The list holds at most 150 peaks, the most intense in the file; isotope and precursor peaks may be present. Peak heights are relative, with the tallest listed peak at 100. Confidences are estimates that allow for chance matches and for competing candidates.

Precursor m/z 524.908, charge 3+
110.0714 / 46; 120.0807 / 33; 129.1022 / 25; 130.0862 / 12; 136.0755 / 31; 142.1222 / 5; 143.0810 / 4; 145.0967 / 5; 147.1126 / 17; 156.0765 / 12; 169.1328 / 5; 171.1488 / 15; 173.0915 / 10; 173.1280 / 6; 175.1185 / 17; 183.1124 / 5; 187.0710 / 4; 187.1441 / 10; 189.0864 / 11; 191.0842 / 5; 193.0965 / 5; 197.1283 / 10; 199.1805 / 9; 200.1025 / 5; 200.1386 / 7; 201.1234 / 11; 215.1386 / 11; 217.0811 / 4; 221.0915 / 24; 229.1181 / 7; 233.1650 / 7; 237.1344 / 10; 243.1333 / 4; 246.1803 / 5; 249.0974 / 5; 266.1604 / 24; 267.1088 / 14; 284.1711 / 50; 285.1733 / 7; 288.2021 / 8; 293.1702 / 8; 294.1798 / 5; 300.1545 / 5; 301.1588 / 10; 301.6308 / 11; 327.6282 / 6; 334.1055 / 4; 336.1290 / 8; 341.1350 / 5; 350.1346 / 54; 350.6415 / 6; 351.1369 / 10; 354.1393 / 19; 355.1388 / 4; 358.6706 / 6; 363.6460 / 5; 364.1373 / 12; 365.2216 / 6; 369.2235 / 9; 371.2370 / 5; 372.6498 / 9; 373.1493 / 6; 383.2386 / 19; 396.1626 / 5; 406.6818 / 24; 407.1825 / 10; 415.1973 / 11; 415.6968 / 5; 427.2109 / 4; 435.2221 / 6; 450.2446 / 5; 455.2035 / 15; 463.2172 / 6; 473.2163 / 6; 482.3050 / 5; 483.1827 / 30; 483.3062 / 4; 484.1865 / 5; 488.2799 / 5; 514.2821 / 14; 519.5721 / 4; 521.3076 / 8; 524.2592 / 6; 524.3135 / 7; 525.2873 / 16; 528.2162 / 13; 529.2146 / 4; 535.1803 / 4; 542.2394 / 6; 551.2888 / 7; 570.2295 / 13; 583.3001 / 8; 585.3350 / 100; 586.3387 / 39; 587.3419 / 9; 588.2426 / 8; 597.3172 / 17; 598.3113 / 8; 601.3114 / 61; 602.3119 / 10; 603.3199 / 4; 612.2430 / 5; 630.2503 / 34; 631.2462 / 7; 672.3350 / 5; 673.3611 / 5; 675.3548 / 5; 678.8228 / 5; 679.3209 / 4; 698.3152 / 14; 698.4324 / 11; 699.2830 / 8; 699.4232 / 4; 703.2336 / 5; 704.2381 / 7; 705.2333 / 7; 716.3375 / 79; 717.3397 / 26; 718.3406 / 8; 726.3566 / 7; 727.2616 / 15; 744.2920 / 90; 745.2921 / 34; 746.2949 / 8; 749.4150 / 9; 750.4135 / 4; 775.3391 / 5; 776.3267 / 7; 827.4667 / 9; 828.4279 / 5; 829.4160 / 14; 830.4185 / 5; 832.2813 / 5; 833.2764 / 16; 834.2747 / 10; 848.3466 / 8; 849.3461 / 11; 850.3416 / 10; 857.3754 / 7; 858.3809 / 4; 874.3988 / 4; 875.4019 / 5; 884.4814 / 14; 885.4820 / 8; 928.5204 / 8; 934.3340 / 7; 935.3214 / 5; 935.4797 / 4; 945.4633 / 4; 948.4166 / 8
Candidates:
1. SEHQ[Deamidated]FNIDSMVHK: 0.99
Molecular formula: C67H101N19O23S
Explained intensity: 48%
Protein: Protein arginine N-methyltransferase 3 (PRMT3, O60678)
Position in protein: 69-81
Residues whose order the peaks leave open: S1-E2
Matched peaks:
| m/z | ion |
|---|---|
| 744.29 | b6 |
| 716.34 | y6 |
| 601.31 | y5 |
| 284.17 | y2 |
| 110.07 | H immonium |
| 745.29 | b6 iso1 |
| 630.25 | b5 |
| 120.08 | F immonium |
| 483.18 | b4 |
| 717.34 | y6 iso1 |
| 129.10 | y1-H2O |
| 266.16 | y2-H2O |
| 383.24 | y3 |
| 354.14 | b3 |
| 147.11 | y1 |
| 455.20 | int SMVH |
| 727.26 | b6-NH3 |
| 267.11 | int EH |
| 829.42 | y7 |
| 514.28 | y4 |
| 528.22 | int HQ[Deamidated]FN |
| 364.14 | b6-NH3++ |
| 130.09 | y1-NH3 |
| 201.12 | int ID-CO |
| 189.09 | a2 |
| 237.13 | int VH |
| 301.16 | y5++ |
| 602.31 | y5 iso1 |
| 372.65 | b6++ |
| 336.13 | b3-H2O |
| 746.29 | b6 iso2 |
| 718.34 | y6 iso2 |
| 583.30 | y5-H2O |
| 857.38 | b7 |
| 229.12 | int ID |
| 285.17 | y2 iso1 |
| 358.67 | y6++ |
| 373.15 | b6++ iso1 |
| 363.65 | b6-H2O++ |
| 249.10 | int EH-H2O |
| 830.42 | y7 iso1 |
| 484.19 | b4 iso1 |
| 612.24 | b5-H2O |
| 678.82 | y11++ |
| 529.21 | int HQ[Deamidated]FN iso1 |
| 217.08 | b2 |
| 334.11 | int DSM |
| 679.32 | y11++ iso1 |
| 858.38 | b7 iso1 |
| 603.32 | y5 iso2 |

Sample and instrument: The sample is from Homo sapiens. Peptides were generated by digestion with trypsin. The spectra were recorded with HCD fragmentation.